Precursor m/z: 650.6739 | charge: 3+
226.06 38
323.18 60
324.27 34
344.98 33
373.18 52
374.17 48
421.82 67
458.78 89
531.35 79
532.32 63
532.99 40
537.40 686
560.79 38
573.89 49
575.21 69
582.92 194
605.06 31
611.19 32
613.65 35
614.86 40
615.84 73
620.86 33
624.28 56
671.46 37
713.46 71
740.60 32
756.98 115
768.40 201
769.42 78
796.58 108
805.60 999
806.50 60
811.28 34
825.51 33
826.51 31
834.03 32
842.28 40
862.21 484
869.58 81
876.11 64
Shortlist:
1) QVLPSGASH(cam)FTPPQTPTK: 0.60
Measured neutral mass: 1949.000 Da
Marked peaks:
- b3-H2O, 323.18
- b9-H2O^2, 458.78
- y15^3, 537.40
- b11-H2O^2, 582.92
- y6, 671.46
- y13^2, 713.46
- y14^2, 756.98
- y7, 768.40
- y7 iso1, 769.42
- y15-H2O^2, 796.58
- y15^2, 805.60
- y16^2, 862.21
- y8, 869.58

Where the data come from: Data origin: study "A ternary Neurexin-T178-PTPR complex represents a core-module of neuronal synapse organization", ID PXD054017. The study's record names Mus musculus and Rattus norvegicus. Experimental condition: material: brain membrane fraction; treatment: affinity purification with anti-RTN4R; method: Orbitrap Elite, CID top10. The proteins had been digested by trypsin. The fragment scans are low resolution (about ±0.5 m/z).